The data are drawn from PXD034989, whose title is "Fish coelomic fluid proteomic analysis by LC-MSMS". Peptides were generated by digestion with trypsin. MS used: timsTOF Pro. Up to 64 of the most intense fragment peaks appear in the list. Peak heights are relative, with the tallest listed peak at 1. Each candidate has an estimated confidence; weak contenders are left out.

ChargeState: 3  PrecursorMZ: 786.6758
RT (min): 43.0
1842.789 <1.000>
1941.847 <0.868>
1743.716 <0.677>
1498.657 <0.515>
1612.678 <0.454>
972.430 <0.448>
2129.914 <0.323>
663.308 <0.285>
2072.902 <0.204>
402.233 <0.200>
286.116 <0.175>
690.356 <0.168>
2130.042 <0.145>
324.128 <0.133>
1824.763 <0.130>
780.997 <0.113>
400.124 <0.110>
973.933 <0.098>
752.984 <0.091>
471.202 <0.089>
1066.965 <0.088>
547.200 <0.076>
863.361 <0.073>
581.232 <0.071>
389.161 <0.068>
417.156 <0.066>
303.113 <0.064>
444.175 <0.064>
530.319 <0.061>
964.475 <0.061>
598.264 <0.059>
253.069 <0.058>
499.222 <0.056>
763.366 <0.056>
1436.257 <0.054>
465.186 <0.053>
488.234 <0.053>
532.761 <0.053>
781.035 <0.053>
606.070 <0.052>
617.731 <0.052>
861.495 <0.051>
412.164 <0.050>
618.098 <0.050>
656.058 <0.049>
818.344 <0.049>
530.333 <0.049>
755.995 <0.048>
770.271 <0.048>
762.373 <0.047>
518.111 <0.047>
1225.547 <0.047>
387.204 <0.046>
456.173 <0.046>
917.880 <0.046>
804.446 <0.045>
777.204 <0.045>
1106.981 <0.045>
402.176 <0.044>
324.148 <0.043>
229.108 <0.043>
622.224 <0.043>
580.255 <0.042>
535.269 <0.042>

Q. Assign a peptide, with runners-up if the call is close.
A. NNGMVVMDGDTC[Carbamidomethyl]TC[Carbamidomethyl]IC[Carbamidomethyl]KPGTK [99%]

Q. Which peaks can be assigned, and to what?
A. y4 = 402.233, y5 = 530.333, y6 = 690.356, y9++ = 532.761, y11++ = 663.308, y14 = 1612.678, y15 = 1743.716, y16 = 1842.789, y17 = 1941.847, y18 = 2072.902, y19 = 2129.914, b3 = 286.116, b4 = 417.156, y15-H2O++ = 863.361, y16-H2O = 1824.763, b4-NH3 = 400.124, b6-NH3 = 598.264, a4 = 389.161, precursor-NH3+++ = 780.997, int NGM = 303.113, int GMVV = 387.204

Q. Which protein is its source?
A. Complement component C7 (c7a, A0A8C9X028, Sander lucioperca), residues 457 to 477.